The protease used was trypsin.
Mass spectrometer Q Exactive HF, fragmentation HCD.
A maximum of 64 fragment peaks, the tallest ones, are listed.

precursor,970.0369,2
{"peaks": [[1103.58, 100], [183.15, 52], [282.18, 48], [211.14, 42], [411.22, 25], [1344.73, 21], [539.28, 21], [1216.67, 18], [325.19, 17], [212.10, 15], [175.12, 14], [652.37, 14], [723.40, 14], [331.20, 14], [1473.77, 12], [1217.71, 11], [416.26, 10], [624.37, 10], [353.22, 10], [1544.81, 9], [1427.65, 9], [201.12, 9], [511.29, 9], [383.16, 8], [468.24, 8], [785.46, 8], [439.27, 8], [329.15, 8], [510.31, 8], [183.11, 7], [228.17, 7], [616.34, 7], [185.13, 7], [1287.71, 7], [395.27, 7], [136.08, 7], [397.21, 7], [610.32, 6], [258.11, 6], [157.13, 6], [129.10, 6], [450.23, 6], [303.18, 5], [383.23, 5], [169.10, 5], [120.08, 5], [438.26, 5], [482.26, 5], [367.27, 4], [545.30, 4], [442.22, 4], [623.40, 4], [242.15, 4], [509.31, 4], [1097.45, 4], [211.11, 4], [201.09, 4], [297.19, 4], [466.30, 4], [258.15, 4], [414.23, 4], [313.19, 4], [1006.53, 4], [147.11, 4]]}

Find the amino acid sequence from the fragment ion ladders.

Taking the precursor at m/z 970.0369 with its charge of 2+, we get a neutral mass of 1938.059 Da.

Reading the y ions from the C-terminus, with water plus a proton (19.018) as the start:
y1 175.12: +156.10 = R
y2 303.18: +128.06 = Q
y3 416.26: +113.08 = L/I
y4 545.30: +129.04 = E
y5 616.34: +71.04 = A
y? 1006.53: +390.19 = a gap (residues unknown)
y? 1103.58: +97.05 = P
y? 1216.67: +113.09 = L/I
y? 1287.71: +71.04 = A
y? 1344.73: +57.02 = G
y? 1473.77: +129.04 = E
y? 1544.81: +71.04 = A
Last y ion to MH+: 394.26 = a gap (residues unknown)

From a start of one proton (1.007), the b ions read from the N-terminal end:
b2 185.13: +184.12 = a gap that could be A + L/I
b3 282.18: +97.05 = P
b4 395.27: +113.09 = L/I
b5 466.30: +71.03 = A
b? 652.37: +186.07 = a gap that could be W, or A + D, or E + G
b? 723.40: +71.03 = A

Sequence with mass gaps: <gap 184.12>PLAEGALP<gap 390.19>AELQR. I and L are not distinguished.

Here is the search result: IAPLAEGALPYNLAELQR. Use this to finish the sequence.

IA weighs 184.121, for the gap of 184.12.
YNL weighs 390.190, for the gap of 390.19.
Peptide mass: 1938.057 Da (calculated).

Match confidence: confident
Peaks accounted for:
  1103.58 y9
  183.15 int. PL-CO
  282.18 b3
  211.14 int. PL
  411.22 int. PLAE
  1344.73 y12
  539.28 int. PLAEGA
  1216.67 y10
  175.12 y1
  652.37 b7
  723.40 b8
  1473.77 y13
  416.26 y3
  624.37 a7
  353.22 int. APLA
  1544.81 y14
  468.24 int. PLAEG
  329.15 int. AEGA
  616.34 y5
  185.13 b2
  1287.71 y11
  395.27 b4
  136.08 immonium Y
  258.11 int. AEG
  157.13 a2
  303.18 y2
  169.10 int. AP
  367.27 a4
  545.30 y4
  242.15 int. LQ
  201.09 int. AE
  466.30 b5
  1006.53 y8